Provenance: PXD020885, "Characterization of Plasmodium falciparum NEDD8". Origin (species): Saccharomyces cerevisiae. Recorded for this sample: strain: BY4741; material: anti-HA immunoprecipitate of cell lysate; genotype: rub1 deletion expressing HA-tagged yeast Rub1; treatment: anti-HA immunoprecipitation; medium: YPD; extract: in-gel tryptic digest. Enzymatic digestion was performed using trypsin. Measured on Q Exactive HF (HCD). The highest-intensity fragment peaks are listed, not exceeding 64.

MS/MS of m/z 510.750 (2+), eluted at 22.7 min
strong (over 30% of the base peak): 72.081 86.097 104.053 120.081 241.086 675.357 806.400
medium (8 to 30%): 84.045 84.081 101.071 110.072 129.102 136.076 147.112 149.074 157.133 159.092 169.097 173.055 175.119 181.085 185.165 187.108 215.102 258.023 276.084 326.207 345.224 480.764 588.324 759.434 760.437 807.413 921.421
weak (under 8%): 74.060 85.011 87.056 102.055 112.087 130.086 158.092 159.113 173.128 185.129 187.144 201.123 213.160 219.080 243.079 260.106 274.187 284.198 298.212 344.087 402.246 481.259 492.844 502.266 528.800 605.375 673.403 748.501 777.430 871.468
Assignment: VDMSWQVR
Match confidence: confident
Modifications: none; Formula: C44H69N13O13S; Share of listed intensity explained: 40%; Bonds covered: 7 of 7; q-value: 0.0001
Peak annotations:
72.081,Imm-V
84.045,Imm-Q-NH3
101.071,Imm-Q
104.053,Imm-M
112.087,Imm-R-NH3
158.092,y1-NH3
159.092,Imm-W
175.119,y1
187.108,a2
215.102,b2
274.187,y2
402.246,y3
588.324,y4
675.357,y5
806.400,y6
921.421,y7